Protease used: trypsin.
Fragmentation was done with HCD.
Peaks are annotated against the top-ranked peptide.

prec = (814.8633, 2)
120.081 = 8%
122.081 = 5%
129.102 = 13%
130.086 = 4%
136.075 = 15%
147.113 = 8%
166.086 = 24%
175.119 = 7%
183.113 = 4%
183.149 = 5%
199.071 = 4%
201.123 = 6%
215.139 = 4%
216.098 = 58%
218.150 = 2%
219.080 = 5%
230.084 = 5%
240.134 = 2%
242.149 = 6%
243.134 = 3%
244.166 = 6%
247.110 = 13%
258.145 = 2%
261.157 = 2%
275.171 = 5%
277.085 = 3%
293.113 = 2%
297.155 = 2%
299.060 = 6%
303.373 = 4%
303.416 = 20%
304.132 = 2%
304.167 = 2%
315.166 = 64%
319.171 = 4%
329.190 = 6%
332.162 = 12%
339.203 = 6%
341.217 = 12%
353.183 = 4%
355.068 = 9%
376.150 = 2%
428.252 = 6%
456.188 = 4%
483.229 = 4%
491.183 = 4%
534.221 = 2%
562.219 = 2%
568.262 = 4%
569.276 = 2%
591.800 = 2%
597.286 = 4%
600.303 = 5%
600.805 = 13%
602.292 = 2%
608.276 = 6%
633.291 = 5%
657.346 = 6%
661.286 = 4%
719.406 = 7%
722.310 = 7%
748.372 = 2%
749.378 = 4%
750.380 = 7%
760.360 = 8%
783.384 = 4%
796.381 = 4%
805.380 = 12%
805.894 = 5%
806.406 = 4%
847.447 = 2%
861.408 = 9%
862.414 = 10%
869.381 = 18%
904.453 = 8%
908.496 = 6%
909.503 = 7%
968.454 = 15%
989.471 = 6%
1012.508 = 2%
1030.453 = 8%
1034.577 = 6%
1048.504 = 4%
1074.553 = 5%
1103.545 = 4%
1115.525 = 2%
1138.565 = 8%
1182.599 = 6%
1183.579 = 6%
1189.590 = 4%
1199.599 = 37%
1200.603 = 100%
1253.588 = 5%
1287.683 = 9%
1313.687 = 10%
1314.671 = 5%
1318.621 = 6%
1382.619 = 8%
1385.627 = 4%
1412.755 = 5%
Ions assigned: 147.11 is y1; 218.15 is y2; 275.17 is y3; 608.28 is y6; 722.31 is y7; 869.38 is y8; 968.45 is y9; 1138.57 is y11; 1253.59 is y12; 1382.62 is y13; 247.11 is b2; 376.15 is b3; 491.18 is b4; 661.29 is b6; 760.36 is b7; 129.10 is y1-H2O; 130.09 is y1-NH3; 201.12 is y2-NH3; 258.15 is y3-NH3; 805.38 is y8-CH4SO; 904.45 is y9-CH4SO; 1074.55 is y11-CH4SO; 1189.59 is y12-CH4SO; 1318.62 is y13-CH4SO; 183.11 is b2-CH4SO; 597.29 is b6-CH4SO; 633.29 is a6; 120.08 is Imm-F
Proposed peptide: VM(+15.99)EDGLVFNAM(+15.99)DGAK - 90%
Calculated monoisotopic mass: 1627.7222 Da; Mass error: -6.2 ppm; Matched intensity: 23%; Backbone bonds with an ion: 10 of 14; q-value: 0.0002; Precursor neutral mass: 1627.712 Da; Stretches of unproven order: V1-M2, G5-L6, A10-D12